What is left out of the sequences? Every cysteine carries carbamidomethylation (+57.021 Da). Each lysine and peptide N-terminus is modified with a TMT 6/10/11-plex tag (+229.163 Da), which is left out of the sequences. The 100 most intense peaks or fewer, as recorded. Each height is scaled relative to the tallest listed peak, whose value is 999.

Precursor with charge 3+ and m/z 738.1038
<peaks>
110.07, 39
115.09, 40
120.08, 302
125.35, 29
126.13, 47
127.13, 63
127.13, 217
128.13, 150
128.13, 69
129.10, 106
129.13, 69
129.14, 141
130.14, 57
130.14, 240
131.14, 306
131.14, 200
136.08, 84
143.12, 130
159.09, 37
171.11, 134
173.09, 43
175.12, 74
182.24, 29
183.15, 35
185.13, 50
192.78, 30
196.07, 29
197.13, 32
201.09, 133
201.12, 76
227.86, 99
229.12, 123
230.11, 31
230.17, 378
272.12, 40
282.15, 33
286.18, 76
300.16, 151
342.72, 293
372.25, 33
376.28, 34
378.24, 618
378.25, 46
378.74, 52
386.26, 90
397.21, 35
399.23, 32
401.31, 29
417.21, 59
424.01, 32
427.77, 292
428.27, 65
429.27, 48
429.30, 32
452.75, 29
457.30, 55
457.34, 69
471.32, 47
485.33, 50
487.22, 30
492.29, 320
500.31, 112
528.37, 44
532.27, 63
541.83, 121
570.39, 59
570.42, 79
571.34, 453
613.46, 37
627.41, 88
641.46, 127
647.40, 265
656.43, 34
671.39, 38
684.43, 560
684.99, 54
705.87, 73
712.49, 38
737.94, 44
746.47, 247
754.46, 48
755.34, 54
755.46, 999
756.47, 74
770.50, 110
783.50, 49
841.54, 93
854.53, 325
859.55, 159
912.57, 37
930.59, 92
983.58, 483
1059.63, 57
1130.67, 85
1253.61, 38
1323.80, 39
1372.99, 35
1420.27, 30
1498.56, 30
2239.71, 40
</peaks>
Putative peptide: AQAAIAVEVAEALVKAAE
Estimated probability: 0.99
Modifications: only the fixed ones
Theoretical neutral mass: 2211.2880 Da
Bonds covered: 12 of 17
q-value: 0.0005
From protein: ATP synthase F(1) complex subunit delta, mitochondrial (ATPsyndelta, Q9W2X6)
Residues: 140-157
Observed mass: 2211.290 Da
Residues the ladder does not order: A1-A3, K15-E18
Fragment annotation: reporter ion = 126.13, reporter ion = 127.13, reporter ion = 127.13, reporter ion = 128.13, reporter ion = 128.13, reporter ion = 129.13, reporter ion = 129.14, reporter ion = 130.14, reporter ion = 130.14, reporter ion = 131.14, reporter ion = 131.14, internal AV-CO = 143.12, internal AV = 171.11, internal AI = 185.13, y2-H2O+ = 201.09, internal VE-CO = 201.12, internal VE = 229.12, tag ion = 230.17, y3-H2O+ = 272.12, internal AVE-H2O = 282.15, internal AVE = 300.16, internal AVEV = 399.23, internal KA-CO = 401.31, internal KA = 429.30, internal VK = 457.34, b3+ = 500.31, internal VKA = 528.37, internal LVK = 570.42, b4+ = 571.34, internal ALVK = 641.46, y4+ = 647.40, a5+ = 656.43, b5+ = 684.43, y5+ = 746.47, b6+ = 755.46, b6+ isotope = 756.47, y6-H2O+ = 841.54, b7+ = 854.53, y6+ = 859.55, y7-H2O+ = 912.57, y7+ = 930.59, b8+ = 983.58, y8+ = 1059.63, y9+ = 1130.67

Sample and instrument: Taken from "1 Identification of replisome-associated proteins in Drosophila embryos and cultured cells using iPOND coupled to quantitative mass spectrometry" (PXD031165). The origin of the sample is Drosophila melanogaster. Digestion: trypsin. MS/MS fragmentation: HCD.